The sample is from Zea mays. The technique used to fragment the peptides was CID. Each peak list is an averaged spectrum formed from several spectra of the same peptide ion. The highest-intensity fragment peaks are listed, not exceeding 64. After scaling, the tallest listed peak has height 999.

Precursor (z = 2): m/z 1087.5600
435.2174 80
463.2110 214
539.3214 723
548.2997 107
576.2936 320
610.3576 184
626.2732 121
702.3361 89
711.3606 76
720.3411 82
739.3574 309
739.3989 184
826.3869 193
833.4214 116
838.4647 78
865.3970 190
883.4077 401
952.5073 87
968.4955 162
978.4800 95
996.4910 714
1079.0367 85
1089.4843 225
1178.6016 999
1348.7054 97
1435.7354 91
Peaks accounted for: y5 539.3214; y6 610.3576; y7 739.3989; y8 838.4647; y9 952.5073; y11 1178.6016; y13 1348.7054; b4 463.2110; b5 576.2936; b6 739.3574; b7 826.3869; b8 883.4077; b9 996.4910; b8-H2O 865.3970; b9-H2O 978.4800; a4 435.2174; a5 548.2997; a6 711.3606; a9 968.4955; precursor-NH3 2+ 1079.0367
Match: AIDYLYSGIPENVEAPPVAR - near certain
Mods: none